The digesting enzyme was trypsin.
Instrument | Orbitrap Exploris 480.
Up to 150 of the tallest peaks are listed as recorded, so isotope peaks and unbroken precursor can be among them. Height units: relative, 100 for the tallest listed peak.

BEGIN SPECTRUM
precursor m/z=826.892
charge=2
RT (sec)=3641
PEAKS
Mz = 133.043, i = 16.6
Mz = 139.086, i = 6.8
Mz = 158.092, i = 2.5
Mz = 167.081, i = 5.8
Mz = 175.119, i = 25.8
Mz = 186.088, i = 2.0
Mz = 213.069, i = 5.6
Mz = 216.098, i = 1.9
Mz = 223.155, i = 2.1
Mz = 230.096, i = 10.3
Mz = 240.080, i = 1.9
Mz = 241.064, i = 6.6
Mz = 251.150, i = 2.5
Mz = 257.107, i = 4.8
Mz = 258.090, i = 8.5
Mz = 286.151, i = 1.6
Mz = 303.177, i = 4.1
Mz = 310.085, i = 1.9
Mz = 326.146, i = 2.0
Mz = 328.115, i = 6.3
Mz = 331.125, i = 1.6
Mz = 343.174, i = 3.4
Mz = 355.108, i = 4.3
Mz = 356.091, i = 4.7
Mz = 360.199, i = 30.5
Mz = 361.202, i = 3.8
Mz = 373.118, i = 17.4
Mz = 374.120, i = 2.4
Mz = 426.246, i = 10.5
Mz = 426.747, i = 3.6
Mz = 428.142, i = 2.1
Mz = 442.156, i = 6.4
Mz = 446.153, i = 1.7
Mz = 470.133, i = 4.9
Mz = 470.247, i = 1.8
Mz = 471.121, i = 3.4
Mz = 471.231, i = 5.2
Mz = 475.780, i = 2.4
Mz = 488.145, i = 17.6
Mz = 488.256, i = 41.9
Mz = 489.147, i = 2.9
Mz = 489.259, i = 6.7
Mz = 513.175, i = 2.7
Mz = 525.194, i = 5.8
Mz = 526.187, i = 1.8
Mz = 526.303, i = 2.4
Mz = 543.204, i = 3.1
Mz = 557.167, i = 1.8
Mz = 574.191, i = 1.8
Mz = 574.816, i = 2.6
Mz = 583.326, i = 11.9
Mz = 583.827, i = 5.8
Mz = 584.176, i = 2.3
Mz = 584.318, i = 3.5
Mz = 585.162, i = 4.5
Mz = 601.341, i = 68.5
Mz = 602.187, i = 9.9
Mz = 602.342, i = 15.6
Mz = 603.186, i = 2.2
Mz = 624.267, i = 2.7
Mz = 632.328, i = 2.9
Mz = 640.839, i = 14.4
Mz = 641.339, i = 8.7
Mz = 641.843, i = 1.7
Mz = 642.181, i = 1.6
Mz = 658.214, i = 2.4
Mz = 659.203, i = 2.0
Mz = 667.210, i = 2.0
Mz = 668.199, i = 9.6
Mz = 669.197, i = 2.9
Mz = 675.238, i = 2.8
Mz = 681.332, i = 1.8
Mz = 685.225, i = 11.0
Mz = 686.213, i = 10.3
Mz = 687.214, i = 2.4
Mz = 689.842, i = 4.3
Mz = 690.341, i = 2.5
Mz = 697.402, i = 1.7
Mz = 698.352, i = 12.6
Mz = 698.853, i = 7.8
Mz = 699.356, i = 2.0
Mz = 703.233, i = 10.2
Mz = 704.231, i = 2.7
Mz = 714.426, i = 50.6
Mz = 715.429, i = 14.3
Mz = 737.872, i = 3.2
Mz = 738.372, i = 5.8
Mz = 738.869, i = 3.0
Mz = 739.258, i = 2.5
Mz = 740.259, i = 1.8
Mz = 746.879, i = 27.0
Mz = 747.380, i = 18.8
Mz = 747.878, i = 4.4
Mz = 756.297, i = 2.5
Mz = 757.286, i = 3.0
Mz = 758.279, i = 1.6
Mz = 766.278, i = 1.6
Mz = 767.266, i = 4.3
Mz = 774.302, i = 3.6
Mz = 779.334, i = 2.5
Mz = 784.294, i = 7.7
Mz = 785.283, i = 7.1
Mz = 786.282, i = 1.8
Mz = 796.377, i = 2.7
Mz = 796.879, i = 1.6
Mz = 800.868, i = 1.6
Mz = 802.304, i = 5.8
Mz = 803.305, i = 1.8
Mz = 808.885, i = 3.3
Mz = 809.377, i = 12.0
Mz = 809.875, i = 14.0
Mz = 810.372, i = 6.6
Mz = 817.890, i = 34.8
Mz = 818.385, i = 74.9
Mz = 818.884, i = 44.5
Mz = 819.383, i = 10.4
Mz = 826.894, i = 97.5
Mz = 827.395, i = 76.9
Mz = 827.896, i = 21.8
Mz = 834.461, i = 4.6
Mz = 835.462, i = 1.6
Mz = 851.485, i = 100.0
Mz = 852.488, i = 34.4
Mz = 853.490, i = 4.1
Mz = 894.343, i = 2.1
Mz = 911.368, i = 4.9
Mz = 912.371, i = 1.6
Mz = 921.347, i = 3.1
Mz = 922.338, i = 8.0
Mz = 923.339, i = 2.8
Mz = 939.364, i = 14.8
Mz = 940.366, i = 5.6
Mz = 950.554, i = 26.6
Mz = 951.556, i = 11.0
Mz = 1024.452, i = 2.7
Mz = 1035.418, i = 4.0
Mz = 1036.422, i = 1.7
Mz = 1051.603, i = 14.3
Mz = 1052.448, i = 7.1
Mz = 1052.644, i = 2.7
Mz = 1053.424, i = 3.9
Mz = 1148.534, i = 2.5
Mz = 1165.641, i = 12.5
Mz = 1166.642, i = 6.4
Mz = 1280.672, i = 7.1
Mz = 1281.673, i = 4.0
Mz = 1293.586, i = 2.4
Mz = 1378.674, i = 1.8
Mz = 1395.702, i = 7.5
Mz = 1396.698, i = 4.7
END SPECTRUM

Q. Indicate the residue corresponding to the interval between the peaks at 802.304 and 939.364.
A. The gap is 137.060, which matches histidine (H), residue mass 137.059.

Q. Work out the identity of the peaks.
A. {"133.043": "a1", "158.092": "y1-NH3", "175.119": "y1", "186.088": "internal-QG", "216.098": "internal-NT", "223.155": "internal-HI-CO", "230.096": "a2", "240.080": "b2-H2O", "251.150": "internal-HI", "258.090": "b2", "286.151": "y2-NH3", "303.177": "y2", "328.115": "internal-PDD", "331.125": "internal-DNT", "343.174": "y3-NH3", "355.108": "b3-H2O", "360.199": "y3", "361.202": "y3 13C", "373.118": "b3", "374.120": "b3 13C", "426.246": "y7^2", "426.747": "y7^2 13C", "442.156": "internal-PDDN", "446.153": "internal-DDNT", "470.133": "b4-H2O", "470.247": "y4-H2O", "471.231": "y4-NH3", "475.780": "y8^2", "488.145": "b4", "488.256": "y4", "489.147": "b4 13C", "489.259": "y4 13C", "526.303": "y9^2", "543.204": "internal-PDDNT", "574.191": "a5", "574.816": "y10-NH3^2", "583.326": "y10^2", "583.827": "y10^2 13C", "584.176": "b5-H2O", "584.318": "y5-NH3", "585.162": "b5-NH3", "601.341": "y5", "602.187": "b5", "602.342": "y5 13C", "603.186": "b5 13C", "632.328": "y11-NH3^2", "640.839": "y11^2", "641.339": "y11^2 13C", "641.843": "y11^2 13C2", "675.238": "a6", "685.225": "b6-H2O", "686.213": "b6-NH3", "687.214": "b6-NH3 13C", "689.842": "y12-NH3^2", "690.341": "y12-NH3^2 13C", "697.402": "y6-NH3", "698.352": "y12^2", "698.853": "y12^2 13C", "699.356": "y12^2 13C2", "703.233": "b6", "704.231": "b6 13C", "714.426": "y6", "715.429": "y6 13C", "737.872": "y13-H2O^2", "738.372": "y13-NH3^2", "738.869": "y13-NH3^2 13C", "746.879": "y13^2", "747.380": "y13^2 13C", "747.878": "y13^2 13C2", "784.294": "b7-H2O", "785.283": "b7-NH3", "786.282": "b7-NH3 13C", "802.304": "b7", "803.305": "b7 13C", "817.890": "prec-H2O^2", "818.385": "prec-NH3^2", "818.884": "prec-NH3^2 13C", "819.383": "prec-NH3^2 13C2", "826.894": "prec^2", "827.395": "prec^2 13C", "827.896": "prec^2 13C2", "834.461": "y7-NH3", "835.462": "y7-NH3 13C", "851.485": "y7", "852.488": "y7 13C", "853.490": "y7 13C2", "911.368": "a8", "912.371": "a8 13C", "921.347": "b8-H2O", "922.338": "b8-NH3", "923.339": "b8-NH3 13C", "939.364": "b8", "940.366": "b8 13C", "950.554": "y8", "951.556": "y8 13C", "1024.452": "a9", "1035.418": "b9-NH3", "1036.422": "b9-NH3 13C", "1051.603": "y9", "1052.448": "b9", "1165.641": "y10", "1166.642": "y10 13C", "1280.672": "y11", "1281.673": "y11 13C", "1293.586": "b11", "1378.674": "y12-NH3", "1395.702": "y12", "1396.698": "y12 13C"}

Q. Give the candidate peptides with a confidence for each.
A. C[Carbamidomethyl]PDDNTVHIIQGQR
Est. probability: 99%

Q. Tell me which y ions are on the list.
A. y1, y2, y3, y4, y5, y6, y7, y8, y9, y10, y11, y12 and y13.

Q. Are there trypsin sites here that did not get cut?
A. Zero.

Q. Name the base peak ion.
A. The peak at m/z 851.485 belongs to y7, i.e. the last 7 residues (HIIQGQR), charge 1+.